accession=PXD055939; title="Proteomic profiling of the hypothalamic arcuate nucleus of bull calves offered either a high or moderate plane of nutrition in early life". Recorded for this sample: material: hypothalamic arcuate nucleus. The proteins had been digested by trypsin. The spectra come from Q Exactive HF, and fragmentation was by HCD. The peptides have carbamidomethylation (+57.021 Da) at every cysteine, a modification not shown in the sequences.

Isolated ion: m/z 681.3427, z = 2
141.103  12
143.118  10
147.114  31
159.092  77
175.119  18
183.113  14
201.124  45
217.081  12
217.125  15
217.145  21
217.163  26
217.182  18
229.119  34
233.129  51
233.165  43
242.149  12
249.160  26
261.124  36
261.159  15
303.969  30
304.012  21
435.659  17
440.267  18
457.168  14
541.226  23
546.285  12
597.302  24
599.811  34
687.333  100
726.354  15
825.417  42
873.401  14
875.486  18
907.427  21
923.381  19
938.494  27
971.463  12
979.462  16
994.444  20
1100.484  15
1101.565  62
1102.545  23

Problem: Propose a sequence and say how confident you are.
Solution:
1) YPYIVEWYTK 0.99

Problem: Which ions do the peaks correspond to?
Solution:
ion	m/z
y1+	147.114
imm(W)	159.092
a2+	233.129
b2+	261.124
y4+	597.302
y9++	599.811
y5+	726.354
y6+	825.417
y7+	938.494
y8+	1101.565

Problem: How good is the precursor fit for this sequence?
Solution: The deviation from the calculated m/z of 681.3424 is +0.4 ppm.

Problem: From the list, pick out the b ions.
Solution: b2.

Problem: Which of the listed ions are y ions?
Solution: y1, y4, y5, y6, y7, y8 and y9.

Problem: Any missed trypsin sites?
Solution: None were missed.